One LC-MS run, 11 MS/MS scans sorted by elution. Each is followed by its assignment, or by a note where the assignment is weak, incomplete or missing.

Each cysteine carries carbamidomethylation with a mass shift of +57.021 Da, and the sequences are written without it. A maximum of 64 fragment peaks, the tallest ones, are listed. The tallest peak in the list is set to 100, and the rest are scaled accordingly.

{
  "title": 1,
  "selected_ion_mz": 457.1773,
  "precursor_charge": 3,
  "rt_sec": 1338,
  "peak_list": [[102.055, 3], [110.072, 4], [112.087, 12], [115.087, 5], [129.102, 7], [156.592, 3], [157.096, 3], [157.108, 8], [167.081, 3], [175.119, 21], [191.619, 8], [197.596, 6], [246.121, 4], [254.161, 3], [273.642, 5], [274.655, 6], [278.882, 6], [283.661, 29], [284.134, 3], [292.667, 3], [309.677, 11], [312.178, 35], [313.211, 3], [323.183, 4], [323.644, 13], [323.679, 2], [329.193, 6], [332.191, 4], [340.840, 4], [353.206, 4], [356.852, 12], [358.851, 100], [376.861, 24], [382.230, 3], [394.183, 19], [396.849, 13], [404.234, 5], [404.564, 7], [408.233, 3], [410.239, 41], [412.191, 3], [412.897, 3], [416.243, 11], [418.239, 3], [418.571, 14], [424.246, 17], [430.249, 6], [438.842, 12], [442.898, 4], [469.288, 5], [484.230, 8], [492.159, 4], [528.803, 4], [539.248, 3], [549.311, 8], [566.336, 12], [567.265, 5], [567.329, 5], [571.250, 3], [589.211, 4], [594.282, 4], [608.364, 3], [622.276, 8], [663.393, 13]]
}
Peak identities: y1 (175.119), y2 (312.178), y2 2+ (156.592), y4 (484.230), y1-H2O (157.108), y5-CH4SO (567.265), y10-H3PO4 2+ (571.250), b4-H3PO4 (412.191), b4-H2O (492.159), b5-H2O (589.211), a1 (102.055), immonium H (110.072), immonium R-NH3 (112.087)
Best match: EGS(+79.97)RPMM(+15.99)GDHR as its M+1 isotope (prob. 0.40) or EGS(+79.97)RPM(+15.99)MGDHR as its M+1 isotope (prob. 0.20)

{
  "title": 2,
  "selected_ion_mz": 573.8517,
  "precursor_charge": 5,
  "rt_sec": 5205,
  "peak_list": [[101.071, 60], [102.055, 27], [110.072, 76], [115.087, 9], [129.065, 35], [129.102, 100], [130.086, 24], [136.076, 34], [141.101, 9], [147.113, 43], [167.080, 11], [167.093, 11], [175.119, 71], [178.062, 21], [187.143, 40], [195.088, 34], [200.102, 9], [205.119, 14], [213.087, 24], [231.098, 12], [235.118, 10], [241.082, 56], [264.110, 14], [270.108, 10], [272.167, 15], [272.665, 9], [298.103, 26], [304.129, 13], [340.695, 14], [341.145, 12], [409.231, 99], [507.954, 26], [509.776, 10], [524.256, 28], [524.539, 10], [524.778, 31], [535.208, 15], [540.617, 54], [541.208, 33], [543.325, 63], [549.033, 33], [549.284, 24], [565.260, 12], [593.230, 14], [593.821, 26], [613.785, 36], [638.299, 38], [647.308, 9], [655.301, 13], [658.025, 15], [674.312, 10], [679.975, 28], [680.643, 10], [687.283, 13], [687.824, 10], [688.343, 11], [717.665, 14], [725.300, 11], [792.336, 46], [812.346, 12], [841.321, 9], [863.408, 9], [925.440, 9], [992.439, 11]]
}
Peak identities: y1 (175.119), y3 (409.231), y3 2+ (205.119), y8 (863.408), y9 (992.439), y10 2+ (565.260), y11 2+ (613.785), b19 3+ (725.300), y12-H3PO4 2+ (655.301), b2-H2O (241.082), b3-H2O (298.103), a1 (102.055), a2 (231.098), PHEDGG internal (593.230), immonium Q (101.071), immonium H (110.072)
Best match: EEGAQTLEEDRAQT(+79.97)PHEDGGPQPHR as its M+1 isotope (prob. 0.75) or EEGAQT(+79.97)LEEDRAQTPHEDGGPQPHR as its M+1 isotope (prob. 0.10)

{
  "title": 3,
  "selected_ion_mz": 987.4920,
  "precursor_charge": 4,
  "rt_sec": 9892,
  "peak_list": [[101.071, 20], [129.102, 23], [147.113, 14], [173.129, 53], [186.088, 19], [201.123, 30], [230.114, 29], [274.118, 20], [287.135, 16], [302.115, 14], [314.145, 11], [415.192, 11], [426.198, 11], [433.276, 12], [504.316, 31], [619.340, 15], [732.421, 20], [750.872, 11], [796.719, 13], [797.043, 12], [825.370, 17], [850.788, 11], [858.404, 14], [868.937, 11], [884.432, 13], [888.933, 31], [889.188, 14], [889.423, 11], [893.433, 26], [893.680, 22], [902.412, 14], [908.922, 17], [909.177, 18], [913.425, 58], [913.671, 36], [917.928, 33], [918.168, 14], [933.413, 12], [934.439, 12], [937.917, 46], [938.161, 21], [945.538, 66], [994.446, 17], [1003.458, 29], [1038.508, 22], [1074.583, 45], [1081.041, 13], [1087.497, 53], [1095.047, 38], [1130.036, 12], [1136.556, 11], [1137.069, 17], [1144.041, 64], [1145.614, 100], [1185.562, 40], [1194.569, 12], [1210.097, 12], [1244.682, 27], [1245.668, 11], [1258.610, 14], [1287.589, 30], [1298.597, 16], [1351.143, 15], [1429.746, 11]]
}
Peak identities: y1 (147.113), y4 (433.276), y5 (504.316), y6 (619.340), y7 (732.421), y10 (945.538), y11 (1074.583), y12 (1145.614), y13 (1244.682), y15 (1429.746), b2 (201.123), b16 2+ (825.370), b20 2+ (1003.458), b22 2+ (1087.497), b23 2+ (1144.041), b24 2+ (1194.569), b24 3+ (796.719), b25 2+ (1258.610), b26 3+ (858.404), b27 2+ (1351.143), y1-H2O (129.102), b5-H2O (426.198), b14-H3PO4 (1298.597), b20-H2O 2+ (994.446), b22-H3PO4 2+ (1038.508), b23-H3PO4 2+ (1095.047), b24-H2O 2+ (1185.562), a2 (173.129), QG internal (186.088), TQ internal (230.114), TQG internal (287.135), QGQ internal (314.145), TQGQ internal (415.192), immonium Q (101.071)
Best match: SLDGAAAVDSADRS(+79.97)PRPTSAPAITQGQVAEGGVLDASAKK as its M+2 isotope (prob. 0.60) or SLDGAAAVDS(+79.97)ADRSPRPTSAPAITQGQVAEGGVLDASAKK as its M+2 isotope (prob. 0.15) or SLDGAAAVDSADRSPRPTS(+79.97)APAITQGQVAEGGVLDASAKK as its M+2 isotope (prob. 0.10)

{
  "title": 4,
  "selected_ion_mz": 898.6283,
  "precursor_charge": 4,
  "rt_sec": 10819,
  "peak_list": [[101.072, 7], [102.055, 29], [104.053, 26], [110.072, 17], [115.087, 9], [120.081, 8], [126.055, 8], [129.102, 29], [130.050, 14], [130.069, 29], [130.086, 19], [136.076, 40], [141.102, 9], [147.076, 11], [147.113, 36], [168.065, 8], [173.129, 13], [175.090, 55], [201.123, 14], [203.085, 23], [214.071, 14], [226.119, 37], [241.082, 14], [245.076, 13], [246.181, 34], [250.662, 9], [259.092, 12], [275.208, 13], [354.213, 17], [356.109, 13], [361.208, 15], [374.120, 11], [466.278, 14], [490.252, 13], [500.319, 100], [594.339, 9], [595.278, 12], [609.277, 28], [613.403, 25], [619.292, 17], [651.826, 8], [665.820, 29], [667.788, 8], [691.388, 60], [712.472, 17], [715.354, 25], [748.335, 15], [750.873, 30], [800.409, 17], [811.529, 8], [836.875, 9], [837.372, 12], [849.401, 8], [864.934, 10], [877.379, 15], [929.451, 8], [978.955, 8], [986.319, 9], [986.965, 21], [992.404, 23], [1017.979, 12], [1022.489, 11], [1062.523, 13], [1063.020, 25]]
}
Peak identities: y5 (594.339), y6 (691.388), y17 2+ (1017.979), b8 (986.319), b6-H2O 2+ (356.109), immonium Q (101.072), immonium E (102.055), immonium H (110.072), immonium F (120.081), immonium Y (136.076)
Best match: KGTCS(+79.97)DQEYDQYSLEDEEEFDHLPPPQPR as its M+2 isotope (prob. 0.20) or KGTCSDQEY(+79.97)DQYSLEDEEEFDHLPPPQPR as its M+2 isotope (prob. 0.15) or KGT(+79.97)CSDQEYDQYSLEDEEEFDHLPPPQPR as its M+2 isotope (prob. 0.10)

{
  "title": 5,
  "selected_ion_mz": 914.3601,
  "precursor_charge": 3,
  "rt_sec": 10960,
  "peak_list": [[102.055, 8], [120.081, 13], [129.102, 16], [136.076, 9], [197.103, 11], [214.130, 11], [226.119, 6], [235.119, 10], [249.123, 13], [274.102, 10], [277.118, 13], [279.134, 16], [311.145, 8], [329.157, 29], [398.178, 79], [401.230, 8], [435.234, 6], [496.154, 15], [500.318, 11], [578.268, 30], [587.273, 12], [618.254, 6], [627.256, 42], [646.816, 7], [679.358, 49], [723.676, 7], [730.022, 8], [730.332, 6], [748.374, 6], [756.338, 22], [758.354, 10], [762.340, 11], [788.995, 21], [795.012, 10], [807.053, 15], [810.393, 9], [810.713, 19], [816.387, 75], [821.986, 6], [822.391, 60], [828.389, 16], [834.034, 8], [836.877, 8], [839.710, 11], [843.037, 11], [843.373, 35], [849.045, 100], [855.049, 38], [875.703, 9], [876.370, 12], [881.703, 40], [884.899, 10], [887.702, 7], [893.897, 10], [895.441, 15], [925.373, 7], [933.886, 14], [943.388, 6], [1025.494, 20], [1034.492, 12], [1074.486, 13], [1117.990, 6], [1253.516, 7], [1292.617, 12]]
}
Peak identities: y2 (279.134), y3 (435.234), y5 (679.358), b2 (214.130), b3 (329.157), b4 (496.154), y6-H3PO4 (748.374), y7-H3PO4 (895.441), y10-H3PO4 (1292.617), y10-H3PO4 2+ (646.816), y13-H3PO4 2+ (836.877), y17-H3PO4 2+ (1074.486), b2-NH3 (197.103), b3-H2O (311.145), b4-H3PO4 (398.178), b11-H3PO4 (1253.516), b11-H3PO4 2+ (627.256), precursor-H3PO4 3+ (881.703), PFR internal (401.230), immonium F (120.081), immonium Y (136.076)
Best match: GRDS(+79.97)PYQSRGS(+79.97)PHYFS(+79.97)PFRPY (prob. 0.90) or GRDS(+79.97)PYQS(+79.97)RGSPHYFS(+79.97)PFRPY (prob. 0.05)
Elemental formula: C114H160N33O41P3
Cleavages seen: 6 of 20

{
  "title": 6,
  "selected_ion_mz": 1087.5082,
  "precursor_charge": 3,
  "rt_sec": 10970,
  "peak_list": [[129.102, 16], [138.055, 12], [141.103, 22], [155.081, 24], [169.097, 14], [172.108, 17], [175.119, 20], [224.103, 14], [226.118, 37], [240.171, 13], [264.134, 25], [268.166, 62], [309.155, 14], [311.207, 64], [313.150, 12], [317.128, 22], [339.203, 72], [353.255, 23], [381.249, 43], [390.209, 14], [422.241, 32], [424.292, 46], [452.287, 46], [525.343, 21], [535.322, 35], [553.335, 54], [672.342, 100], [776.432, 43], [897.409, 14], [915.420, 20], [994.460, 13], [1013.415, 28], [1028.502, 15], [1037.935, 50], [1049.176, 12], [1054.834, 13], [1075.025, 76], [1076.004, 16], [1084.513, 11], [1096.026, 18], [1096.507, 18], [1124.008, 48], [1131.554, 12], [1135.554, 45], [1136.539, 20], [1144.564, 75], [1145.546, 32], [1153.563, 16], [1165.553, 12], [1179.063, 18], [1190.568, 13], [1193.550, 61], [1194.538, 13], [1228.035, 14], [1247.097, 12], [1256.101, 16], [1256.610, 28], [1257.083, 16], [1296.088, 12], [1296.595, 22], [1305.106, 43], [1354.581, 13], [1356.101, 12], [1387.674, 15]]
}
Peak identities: y1 (175.119), y6 (672.342), y19 2+ (1096.507), y21 2+ (1193.550), b2 (169.097), b3 (226.118), b4 (339.203), b5 (452.287), b6 (553.335), y9-H3PO4 (915.420), y10-H3PO4 (1028.502), y20-H3PO4 2+ (1096.026), y21-H3PO4 2+ (1144.564), y24-H3PO4 2+ (1305.106), b6-H2O (535.322), b9-H3PO4 (776.432), a2 (141.103), a4 (311.207), a5 (424.292), a6 (525.343), PG internal (155.081), PGL internal (268.166), PGLI internal (381.249)
Best match: APGLITPGS(+79.97)PPPAQQNQYVHISSS(+79.97)PQNTGR as its M+1 isotope (prob. 0.55) or APGLITPGS(+79.97)PPPAQQNQYVHIS(+79.97)SSPQNTGR as its M+1 isotope (prob. 0.20) or APGLITPGS(+79.97)PPPAQQNQYVHISS(+79.97)SPQNTGR as its M+1 isotope (prob. 0.10)

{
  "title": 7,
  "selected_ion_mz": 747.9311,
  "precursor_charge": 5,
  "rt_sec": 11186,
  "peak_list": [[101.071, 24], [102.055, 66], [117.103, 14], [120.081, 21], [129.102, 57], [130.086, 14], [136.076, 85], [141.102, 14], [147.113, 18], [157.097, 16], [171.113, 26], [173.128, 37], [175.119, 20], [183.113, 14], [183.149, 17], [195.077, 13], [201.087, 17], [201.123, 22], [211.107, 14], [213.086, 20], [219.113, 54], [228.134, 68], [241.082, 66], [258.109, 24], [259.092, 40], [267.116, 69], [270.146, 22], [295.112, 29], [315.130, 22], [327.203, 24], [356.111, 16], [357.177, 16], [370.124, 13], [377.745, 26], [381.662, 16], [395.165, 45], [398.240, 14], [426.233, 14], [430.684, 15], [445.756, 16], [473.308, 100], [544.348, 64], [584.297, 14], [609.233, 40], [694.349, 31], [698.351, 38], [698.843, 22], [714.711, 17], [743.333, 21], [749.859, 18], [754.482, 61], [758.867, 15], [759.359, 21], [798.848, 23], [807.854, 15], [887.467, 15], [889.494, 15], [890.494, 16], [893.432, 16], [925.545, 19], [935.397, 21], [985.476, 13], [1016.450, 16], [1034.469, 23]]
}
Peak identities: y1 (147.113), y4 (473.308), y5 (544.348), y7 (754.482), y7 2+ (377.745), y9 (925.545), y13 2+ (743.333), y14 2+ (807.854), b2 (295.112), b5 (609.233), b9 (935.397), b10 (1034.469), y1-H2O (129.102), y1-NH3 (130.086), y13-H3PO4 2+ (694.349), y14-H3PO4 2+ (758.867), y14-H2O 2+ (798.848), b10-H2O (1016.450), a2 (267.116), AGV internal (228.134), PTA internal (270.146), AEN internal (315.130), VVQ internal (327.203), VQE internal (357.177), APTK internal (398.240), PTAGV internal (426.233), immonium Q (101.071), immonium E (102.055), immonium Y (136.076)
Best match: YMAENPTAGVVQEEEEDNLEYDS(+79.97)DGNPIAPTKK as its M+2 isotope (prob. 0.80) or YMAENPTAGVVQEEEEDNLEY(+79.97)DSDGNPIAPTKK as its M+2 isotope (prob. 0.05)

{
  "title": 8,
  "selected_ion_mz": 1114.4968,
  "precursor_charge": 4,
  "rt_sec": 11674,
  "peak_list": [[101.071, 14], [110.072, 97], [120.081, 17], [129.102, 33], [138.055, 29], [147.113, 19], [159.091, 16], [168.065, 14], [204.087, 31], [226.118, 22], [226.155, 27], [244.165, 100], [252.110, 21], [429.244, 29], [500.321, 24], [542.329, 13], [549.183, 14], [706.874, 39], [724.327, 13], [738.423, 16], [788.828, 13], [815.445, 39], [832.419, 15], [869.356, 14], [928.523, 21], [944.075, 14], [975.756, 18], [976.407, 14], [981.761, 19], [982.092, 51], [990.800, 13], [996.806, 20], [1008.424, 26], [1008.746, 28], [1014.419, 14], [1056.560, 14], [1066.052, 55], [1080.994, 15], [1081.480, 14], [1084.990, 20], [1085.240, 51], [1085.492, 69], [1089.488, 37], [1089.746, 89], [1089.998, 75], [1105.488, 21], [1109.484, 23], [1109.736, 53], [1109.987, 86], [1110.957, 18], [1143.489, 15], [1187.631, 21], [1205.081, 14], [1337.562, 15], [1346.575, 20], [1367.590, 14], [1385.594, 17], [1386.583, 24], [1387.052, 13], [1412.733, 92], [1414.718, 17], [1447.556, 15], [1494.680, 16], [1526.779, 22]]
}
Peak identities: y1 (147.113), y2 (244.165), y4 (429.244), y5 (542.329), y7 (815.445), y8 (928.523), y10 (1187.631), y12 (1412.733), y12 2+ (706.874), y13 (1526.779), y14 2+ (832.419), y21 2+ (1205.081), y26 2+ (1494.680), y26 3+ (996.806), b25 3+ (976.407), b26 3+ (1014.419), y1-H2O (129.102), y2-H2O (226.155), b4-H2O (549.183), b8-H3PO4 (869.356), b12-H3PO4 (1367.590), b12-H2O (1447.556), b24-H3PO4 2+ (1346.575), b24-H2O 2+ (1386.583), b24-NH3 2+ (1387.052), precursor-H3PO4 4+ (1089.488), precursor-H2O 4+ (1109.484), precursor-NH3 4+ (1109.736), PQ internal (226.118), HN internal (252.110), immonium Q (101.071), immonium H (110.072), immonium F (120.081), immonium W (159.091), precursor-H3PO4 4+ isotope (1089.746), precursor-H3PO4 4+ 2nd isotope (1089.998), precursor-NH3 4+ isotope (1109.987)
Best match: ENS(+79.97)RPMGDQIQEPESEHGSEPDFLHNPQMQISWLGQPK as its M+2 isotope (prob. 0.90)
Elemental formula: C187H283N54O67PS2
Cleavages seen: 12 of 37

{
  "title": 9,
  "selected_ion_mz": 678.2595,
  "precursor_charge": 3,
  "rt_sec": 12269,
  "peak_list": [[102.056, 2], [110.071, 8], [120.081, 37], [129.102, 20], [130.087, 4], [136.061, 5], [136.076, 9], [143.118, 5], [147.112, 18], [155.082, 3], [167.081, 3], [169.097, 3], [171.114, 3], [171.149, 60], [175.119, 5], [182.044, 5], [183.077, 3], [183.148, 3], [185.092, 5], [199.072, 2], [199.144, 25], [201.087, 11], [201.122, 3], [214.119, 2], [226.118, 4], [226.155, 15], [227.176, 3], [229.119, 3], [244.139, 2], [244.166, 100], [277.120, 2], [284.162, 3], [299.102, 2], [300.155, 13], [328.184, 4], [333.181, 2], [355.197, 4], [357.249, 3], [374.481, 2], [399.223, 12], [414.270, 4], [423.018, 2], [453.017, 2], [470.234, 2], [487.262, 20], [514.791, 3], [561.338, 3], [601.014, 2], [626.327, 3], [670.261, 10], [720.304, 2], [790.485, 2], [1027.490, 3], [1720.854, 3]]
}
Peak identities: y1 (147.112), y2 (244.166), y3 (357.249), y4 (414.270), y5 (561.338), b2 (199.144), b3 (328.184), b4 (399.223), y1-H2O (129.102), y1-NH3 (130.087), y2-H2O (226.155), a2 (171.149), AV-CO internal (143.118), AV internal (171.114), EA-H2O internal (183.077), EA internal (201.087), VE-CO internal (201.122), VN internal (214.119), VE internal (229.119), EF internal (277.120), VEA internal (300.155), immonium E (102.056), immonium F (120.081)
Best match: VVEAVNS(+79.97)DS(+79.97)DS(+79.97)EFGIPK (prob. 0.90)
Elemental formula: C77H124N19O39P3
Cleavages seen: 8 of 16

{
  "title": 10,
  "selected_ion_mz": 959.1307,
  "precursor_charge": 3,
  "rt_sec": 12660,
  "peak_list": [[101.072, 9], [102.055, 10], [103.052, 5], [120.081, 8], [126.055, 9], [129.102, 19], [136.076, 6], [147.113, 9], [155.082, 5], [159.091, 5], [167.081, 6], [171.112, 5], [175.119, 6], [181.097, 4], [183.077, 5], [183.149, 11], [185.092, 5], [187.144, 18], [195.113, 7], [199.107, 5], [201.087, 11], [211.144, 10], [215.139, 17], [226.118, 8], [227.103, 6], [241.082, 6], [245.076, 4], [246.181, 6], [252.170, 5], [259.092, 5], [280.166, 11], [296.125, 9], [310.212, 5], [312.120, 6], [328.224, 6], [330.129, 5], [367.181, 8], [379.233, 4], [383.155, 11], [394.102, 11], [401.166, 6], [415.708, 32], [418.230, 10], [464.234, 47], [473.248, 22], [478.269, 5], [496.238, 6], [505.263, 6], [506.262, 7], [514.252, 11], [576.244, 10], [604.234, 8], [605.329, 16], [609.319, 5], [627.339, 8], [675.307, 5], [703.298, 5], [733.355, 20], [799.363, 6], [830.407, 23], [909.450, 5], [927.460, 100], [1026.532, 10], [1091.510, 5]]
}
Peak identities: y1 (147.113), y4 (418.230), y5 (505.263), y7 (733.355), y7 2+ (367.181), y8 (830.407), y8 2+ (415.708), y9 (927.460), y9 2+ (464.234), y10 (1026.532), b2 (201.087), b3 (330.129), b4 (401.166), b5 (514.252), b6 (627.339), y1-H2O (129.102), y9-H2O (909.450), b2-H2O (183.077), b3-H2O (312.120), b4-H2O (383.155), b5-H2O (496.238), b6-H2O (609.319), a1 (102.055), SP-H2O internal (167.081), GL internal (171.112), TP-H2O internal (181.097), PI-CO internal (183.149), SP internal (185.092), LT-CO internal (187.144), PP internal (195.113), TP internal (199.107), PI internal (211.144), LT internal (215.139), PE internal (227.103), PIV internal (310.212), PES(+79.97) internal (394.102), PES(+79.97)PI internal (604.234), immonium Q (101.072), y5 isotope (506.262)
Best match: EAEALLQSMGLTPES(+79.97)PIVPPPMSPSSK as its M+2 isotope (prob. 0.45) or EAEALLQSMGLT(+79.97)PESPIVPPPMSPSSK as its M+2 isotope (prob. 0.30) or EAEALLQS(+79.97)MGLTPESPIVPPPMSPSSK as its M+2 isotope (prob. 0.10)

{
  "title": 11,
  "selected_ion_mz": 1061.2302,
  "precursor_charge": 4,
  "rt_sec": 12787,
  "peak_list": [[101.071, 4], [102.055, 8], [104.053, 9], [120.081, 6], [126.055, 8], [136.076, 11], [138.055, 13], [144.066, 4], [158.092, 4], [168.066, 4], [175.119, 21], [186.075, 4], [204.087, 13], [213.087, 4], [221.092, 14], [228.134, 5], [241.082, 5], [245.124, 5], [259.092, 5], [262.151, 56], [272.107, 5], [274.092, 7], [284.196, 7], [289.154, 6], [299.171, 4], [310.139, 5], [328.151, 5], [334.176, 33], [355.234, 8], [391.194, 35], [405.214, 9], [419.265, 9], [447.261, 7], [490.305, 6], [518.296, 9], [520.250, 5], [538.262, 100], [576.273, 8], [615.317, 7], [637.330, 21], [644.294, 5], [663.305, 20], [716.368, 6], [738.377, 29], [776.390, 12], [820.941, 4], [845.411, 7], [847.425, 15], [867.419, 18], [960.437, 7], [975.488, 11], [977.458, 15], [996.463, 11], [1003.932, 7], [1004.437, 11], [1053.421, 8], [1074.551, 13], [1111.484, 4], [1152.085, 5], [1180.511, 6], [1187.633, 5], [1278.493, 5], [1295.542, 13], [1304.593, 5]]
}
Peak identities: y1 (175.119), y4 2+ (245.124), y5 (576.273), y6 (663.305), y7 (776.390), y8 (847.425), y9 (975.488), y10 (1074.551), y11 (1187.633), y1-NH3 (158.092), immonium Q (101.071), immonium E (102.055), immonium F (120.081), immonium Y (136.076)
Best match: AASEQQADTSGGDS(+79.97)PKDES(+79.97)KPPFSYAQLIVQAISSAQDR as its M+2 isotope (prob. 0.10) or AASEQQADTS(+79.97)GGDS(+79.97)PKDESKPPFSYAQLIVQAISSAQDR as its M+2 isotope (prob. 0.10) or AAS(+79.97)EQQADTSGGDS(+79.97)PKDESKPPFSYAQLIVQAISSAQDR as its M+2 isotope (prob. 0.10) or AASEQQADTSGGDS(+79.97)PKDESKPPFS(+79.97)YAQLIVQAISSAQDR as its M+2 isotope (prob. 0.05)

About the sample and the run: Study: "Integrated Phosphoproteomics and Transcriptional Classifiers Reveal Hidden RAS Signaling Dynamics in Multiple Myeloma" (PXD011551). Sample species: Homo sapiens. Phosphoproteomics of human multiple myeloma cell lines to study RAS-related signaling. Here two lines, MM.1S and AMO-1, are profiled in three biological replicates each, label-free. The sample: health: multiple myeloma; strain: AMO-1; extract: phosphopeptide enrichment (Fe3+-IMAC). Digest: trypsin. Instrument: Q Exactive Plus (fragmentation by HCD).